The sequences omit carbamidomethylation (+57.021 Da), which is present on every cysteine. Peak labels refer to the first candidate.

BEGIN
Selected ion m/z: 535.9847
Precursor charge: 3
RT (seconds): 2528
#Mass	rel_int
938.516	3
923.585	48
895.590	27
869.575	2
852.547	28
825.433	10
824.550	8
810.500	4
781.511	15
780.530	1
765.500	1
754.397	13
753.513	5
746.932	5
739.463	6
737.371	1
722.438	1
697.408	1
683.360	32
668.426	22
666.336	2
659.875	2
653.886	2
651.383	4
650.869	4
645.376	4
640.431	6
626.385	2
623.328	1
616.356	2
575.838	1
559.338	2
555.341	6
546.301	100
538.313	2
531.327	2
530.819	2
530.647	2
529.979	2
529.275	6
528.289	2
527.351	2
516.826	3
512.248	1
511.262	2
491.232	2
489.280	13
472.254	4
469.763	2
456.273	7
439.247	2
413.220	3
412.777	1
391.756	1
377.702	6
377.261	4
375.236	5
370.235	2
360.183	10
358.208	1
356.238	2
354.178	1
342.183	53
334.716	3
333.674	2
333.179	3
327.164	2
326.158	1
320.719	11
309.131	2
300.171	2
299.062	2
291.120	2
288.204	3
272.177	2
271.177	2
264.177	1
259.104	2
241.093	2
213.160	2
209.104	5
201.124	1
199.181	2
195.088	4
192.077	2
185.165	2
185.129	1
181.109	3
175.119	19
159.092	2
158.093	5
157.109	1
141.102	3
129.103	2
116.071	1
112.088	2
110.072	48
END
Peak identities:
m/z 110.072: immonium H
m/z 112.088: immonium R-NH3
m/z 157.109: y1-H2O+
m/z 158.093: y1-NH3+
m/z 175.119: y1+
m/z 181.109: int. AH-CO
m/z 185.129: int. IA
m/z 185.165: int. VL-CO
m/z 195.088: int. HG
m/z 201.124: int. SL
m/z 209.104: int. AH
m/z 213.160: int. VL
m/z 241.093: int. GNS-H2O
m/z 259.104: int. GNS
m/z 271.177: y2-NH3+
m/z 272.177: a3+
m/z 288.204: y2+
m/z 300.171: b3+
m/z 309.131: int. HGN
m/z 333.179: y6-H2O++
m/z 333.674: y6-NH3++
m/z 334.716: b6++
m/z 342.183: y6++
m/z 358.208: y3-NH3+
m/z 375.236: y3+
m/z 377.702: y7++
m/z 413.220: y8++
m/z 439.247: b4-NH3+
m/z 456.273: b4+
m/z 469.763: y9++
m/z 472.254: y4-NH3+
m/z 489.280: y4+
m/z 528.289: y5-H2O+
m/z 529.275: y5-NH3+
m/z 529.979: p-H2O+++
m/z 530.819: b10++
m/z 538.313: b5-NH3+
m/z 546.301: y5+
m/z 555.341: b5+
m/z 559.338: b11++
m/z 575.838: y11++
m/z 616.356: b12++
m/z 640.431: a6+
m/z 645.376: y12-NH3++
m/z 650.869: b13-H2O++
m/z 651.383: b6-NH3+
m/z 653.886: y12++
m/z 659.875: b13++
m/z 666.336: y6-NH3+
m/z 668.426: b6+
m/z 683.360: y6+
m/z 737.371: y7-NH3+
m/z 753.513: a7+
m/z 754.397: y7+
m/z 781.511: b7+
m/z 824.550: a8+
m/z 825.433: y8+
m/z 852.547: b8+
m/z 895.590: a9+
m/z 923.585: b9+
m/z 938.516: y9+
Likeliest peptide: [+43.0058]-AGKRVLIAAHGNSLR, probability 99%
Chemical formula: C68H120N26O19; Theoretical neutral mass: 1604.9223 Da; Bonds covered: 12 of 14; Neutral mass: 1604.932 Da; Stretches of unproven order: A1-K3

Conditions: The sample was taken from Homo sapiens. Proteins were cut into peptides with trypsin. Precursors were fragmented using HCD.